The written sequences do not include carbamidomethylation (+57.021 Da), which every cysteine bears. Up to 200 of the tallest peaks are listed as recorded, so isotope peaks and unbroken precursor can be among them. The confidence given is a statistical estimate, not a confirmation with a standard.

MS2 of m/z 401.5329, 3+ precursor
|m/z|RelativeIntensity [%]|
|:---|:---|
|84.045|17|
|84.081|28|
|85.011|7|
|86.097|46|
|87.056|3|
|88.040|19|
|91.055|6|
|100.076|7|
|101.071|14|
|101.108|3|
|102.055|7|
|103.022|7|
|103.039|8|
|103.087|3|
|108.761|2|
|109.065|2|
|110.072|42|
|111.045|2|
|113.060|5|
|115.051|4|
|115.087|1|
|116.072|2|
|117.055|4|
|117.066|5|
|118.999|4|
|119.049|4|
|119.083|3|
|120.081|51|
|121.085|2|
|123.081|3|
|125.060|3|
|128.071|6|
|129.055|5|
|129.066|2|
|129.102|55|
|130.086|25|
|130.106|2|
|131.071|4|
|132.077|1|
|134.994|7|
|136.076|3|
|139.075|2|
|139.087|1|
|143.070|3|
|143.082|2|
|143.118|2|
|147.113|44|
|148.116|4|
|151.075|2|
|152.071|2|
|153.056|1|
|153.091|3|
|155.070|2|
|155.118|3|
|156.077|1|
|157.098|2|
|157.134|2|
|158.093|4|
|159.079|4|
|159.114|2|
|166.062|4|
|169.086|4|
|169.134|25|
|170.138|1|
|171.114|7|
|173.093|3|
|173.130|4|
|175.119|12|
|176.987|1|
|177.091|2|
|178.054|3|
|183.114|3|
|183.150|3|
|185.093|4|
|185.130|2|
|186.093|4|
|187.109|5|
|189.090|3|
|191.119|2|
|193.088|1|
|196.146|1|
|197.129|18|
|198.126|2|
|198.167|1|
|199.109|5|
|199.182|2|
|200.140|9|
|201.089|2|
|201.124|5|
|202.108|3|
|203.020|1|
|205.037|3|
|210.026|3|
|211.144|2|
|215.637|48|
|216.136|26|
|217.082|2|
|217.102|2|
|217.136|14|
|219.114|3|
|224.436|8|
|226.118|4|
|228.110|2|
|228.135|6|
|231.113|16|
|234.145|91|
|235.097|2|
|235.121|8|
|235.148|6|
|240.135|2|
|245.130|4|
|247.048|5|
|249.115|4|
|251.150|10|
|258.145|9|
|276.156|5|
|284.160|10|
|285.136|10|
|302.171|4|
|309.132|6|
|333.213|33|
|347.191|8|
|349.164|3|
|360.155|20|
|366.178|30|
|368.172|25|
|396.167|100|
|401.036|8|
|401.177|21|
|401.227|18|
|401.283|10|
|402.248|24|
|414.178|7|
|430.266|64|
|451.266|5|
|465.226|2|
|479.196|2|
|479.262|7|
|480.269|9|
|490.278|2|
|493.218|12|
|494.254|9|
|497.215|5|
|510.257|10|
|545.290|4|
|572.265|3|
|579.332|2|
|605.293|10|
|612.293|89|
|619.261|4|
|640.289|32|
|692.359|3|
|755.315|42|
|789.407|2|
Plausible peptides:
* EFHPFDPVSK	0.99
PTMs: none | Calculated mass: 1201.5768 Da | Precursor error: +0.1 ppm | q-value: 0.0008 | Specificity: one end was not made by the enzyme | Order taken from the database: E1-H3
Peaks accounted for: 84.045 (E-H2O immonium) | 84.081 (K-NH3 immonium) | 88.040 (D immonium) | 101.108 (K immonium) | 102.055 (a1) | 109.065 (y2-NH3^2+) | 110.072 (H immonium) | 120.081 (F immonium) | 121.085 (F immonium 13C) | 129.102 (y1-H2O) | 130.086 (y1-NH3) | 130.106 (y1-H2O 13C) | 147.113 (y1) | 148.116 (y1 13C) | 159.114 (int. VS-CO) | 169.134 (int. PV-CO) | 170.138 (int. PV-CO 13C) | 187.109 (int. VS) | 197.129 (int. PV) | 215.637 (y4^2+) | 216.136 (y2-H2O) | 234.145 (y2) | 235.121 (int. HP) | 235.148 (y2 13C) | 245.130 (int. PF) | 284.160 (int. PVS) | 285.136 (int. FH) | 333.213 (y3) | 360.155 (int. PFD) | 396.167 (b3-H2O) | 414.178 (b3) | 430.266 (y4) | 493.218 (b4-H2O) | 497.215 (int. HPFD) | 545.290 (y5) | 640.289 (b5-H2O) | 692.359 (y6) | 755.315 (b6-H2O) | 789.407 (y7)

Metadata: The study covers Chlamydomonas reinhardtii and Saccharomyces cerevisiae. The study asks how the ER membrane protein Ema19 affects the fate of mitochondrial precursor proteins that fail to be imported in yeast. The sample: material: cell lysate; medium: full medium with 2% glucose; extract: GFP-Trap co-immunoprecipitation, on-bead tryptic digest. The proteins were cleaved with trypsin. Acquired on Q Exactive HF. The peak lists were processed by MaxQuant, which moves fragments of known charge to their 1+ m/z.